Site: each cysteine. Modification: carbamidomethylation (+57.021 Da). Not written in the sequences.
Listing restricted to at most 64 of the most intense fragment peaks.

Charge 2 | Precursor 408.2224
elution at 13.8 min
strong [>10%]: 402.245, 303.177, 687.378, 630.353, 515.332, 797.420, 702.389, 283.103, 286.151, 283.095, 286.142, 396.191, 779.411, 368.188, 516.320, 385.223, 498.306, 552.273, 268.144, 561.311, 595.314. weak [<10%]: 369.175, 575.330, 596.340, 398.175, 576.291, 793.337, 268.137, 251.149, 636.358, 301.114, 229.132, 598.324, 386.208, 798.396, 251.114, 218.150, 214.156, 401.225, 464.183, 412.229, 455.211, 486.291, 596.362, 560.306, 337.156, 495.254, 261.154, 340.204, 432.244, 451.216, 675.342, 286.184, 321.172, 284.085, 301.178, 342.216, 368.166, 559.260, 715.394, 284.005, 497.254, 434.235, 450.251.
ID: QGDLVGAR (near certain)
Theoretical neutral mass: 814.4297 Da
Error: +0.7 ppm
Share of listed intensity explained: 61%
Backbone bonds with an ion: 5 of 7
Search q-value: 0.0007
Source protein: 3-methylmercaptopropionyl-CoA dehydrogenase (CCNA_03504, A0A0H3CCF5)
Protein positions: 74-81
Taxon: Caulobacter vibrioides
Residues the ladder does not order: G6-R8
Fragment annotation:
m/z 303.177: y3
m/z 402.245: y4
m/z 515.332: y5
m/z 630.353: y6
m/z 687.378: y7
m/z 301.114: b3
m/z 229.132: y2-NH3
m/z 286.151: y3-NH3
m/z 385.223: y4-NH3
m/z 498.306: y5-NH3
m/z 283.103: b3-H2O
m/z 284.085: b3-NH3
m/z 396.191: b4-H2O
m/z 495.254: b5-H2O
m/z 552.273: b6-H2O
m/z 286.142: int(GDL)

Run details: The sample originates from Caulobacter vibrioides NA1000. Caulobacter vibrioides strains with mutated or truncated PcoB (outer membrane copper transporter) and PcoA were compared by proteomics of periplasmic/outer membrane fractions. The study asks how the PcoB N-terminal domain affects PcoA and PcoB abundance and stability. Sample conditions: strain: NA1000; medium: PYE. Protease for the digest: trypsin. The instrument was timsTOF Pro.